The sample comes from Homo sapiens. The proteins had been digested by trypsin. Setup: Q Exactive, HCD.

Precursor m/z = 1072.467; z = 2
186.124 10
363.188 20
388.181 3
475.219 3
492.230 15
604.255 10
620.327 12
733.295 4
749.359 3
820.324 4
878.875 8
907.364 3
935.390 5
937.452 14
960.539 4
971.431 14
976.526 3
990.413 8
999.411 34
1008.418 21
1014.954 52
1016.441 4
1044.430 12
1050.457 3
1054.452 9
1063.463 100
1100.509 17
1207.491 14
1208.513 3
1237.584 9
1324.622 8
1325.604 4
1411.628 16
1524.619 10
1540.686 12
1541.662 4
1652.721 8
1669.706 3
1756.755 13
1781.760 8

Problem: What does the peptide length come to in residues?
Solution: Residues: 19.

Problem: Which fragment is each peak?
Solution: 363.188 is y_3+ +SEK | 492.230 is y_4+ +E | 620.327 is y_5+ +K | 749.359 is y_6+ +E | 937.452 is y_8+ +ST | 1100.509 is y_9+ +Y | 1237.584 is y_10+ +H | 1324.622 is y_11+ +S | 1411.628 is y_12+ +S | 1540.686 is y_13+ +E | 1669.706 is y_14+ +E | 1756.755 is y_15+ +S | 878.875 is y_15++ | 971.431 is y_17++ +GK | 1014.954 is y_18++ +S | 388.181 is b_4+ | 475.219 is b_5+ +S | 604.255 is b_6+ +E | 733.295 is b_7+ +E | 820.324 is b_8+ +S | 907.364 is b_9+ +S | 1044.430 is b_10+ +H | 1207.491 is b_11+ +Y | 1524.619 is b_14+ +STE | 1652.721 is b_15+ +K | 1781.760 is b_16+ +E | 999.411 is b_18++ +SE | 990.413 is b_18-H2O++ | 1063.463 is precursor-H2O++ | 186.124 is int(GK)

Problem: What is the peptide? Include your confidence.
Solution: DSGKSEESSHYSTEKESEK
P(correct): 99%
Lower-ranked matches: none